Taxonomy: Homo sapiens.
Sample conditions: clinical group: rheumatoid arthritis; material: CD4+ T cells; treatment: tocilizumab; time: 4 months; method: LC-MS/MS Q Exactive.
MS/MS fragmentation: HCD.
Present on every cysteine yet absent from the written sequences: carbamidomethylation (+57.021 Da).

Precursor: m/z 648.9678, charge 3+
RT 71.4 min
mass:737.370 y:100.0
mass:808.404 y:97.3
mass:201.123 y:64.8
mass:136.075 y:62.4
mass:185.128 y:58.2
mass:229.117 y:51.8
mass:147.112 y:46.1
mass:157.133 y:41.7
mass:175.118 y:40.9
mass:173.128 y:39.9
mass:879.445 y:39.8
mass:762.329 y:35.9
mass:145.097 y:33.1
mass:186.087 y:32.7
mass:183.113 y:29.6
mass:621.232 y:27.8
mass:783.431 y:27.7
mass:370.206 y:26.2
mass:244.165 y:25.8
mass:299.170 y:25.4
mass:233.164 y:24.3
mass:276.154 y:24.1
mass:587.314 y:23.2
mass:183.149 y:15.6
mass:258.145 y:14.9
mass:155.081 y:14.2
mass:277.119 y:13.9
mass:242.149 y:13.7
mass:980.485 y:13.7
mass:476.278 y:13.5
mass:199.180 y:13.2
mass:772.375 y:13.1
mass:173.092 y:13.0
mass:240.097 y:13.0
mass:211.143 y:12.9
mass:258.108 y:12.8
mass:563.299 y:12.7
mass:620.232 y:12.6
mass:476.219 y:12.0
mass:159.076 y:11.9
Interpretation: LDFEQEMATAASSSSLEK isolated at M+1 [0.90]
Chemical formula: C81H130N20O33S; Share of listed intensity explained: 51%; Order taken from the database: L1-D2, F3-E6, M7-A8, S14-L16
Annotation:
m/z 145.097: int. AT-CO
m/z 147.112: y1
m/z 155.081: int. AT-H2O
m/z 159.076: int. AS
m/z 173.092: int. AT
m/z 201.123: a2
m/z 229.117: b2
m/z 240.097: int. EQ-H2O
m/z 258.108: int. EQ
m/z 258.145: y2-H2O
m/z 276.154: y2
m/z 277.119: int. FE
m/z 563.299: y5
m/z 737.370: y7
m/z 762.329: b6
m/z 808.404: y8
m/z 879.445: y9
m/z 980.485: y10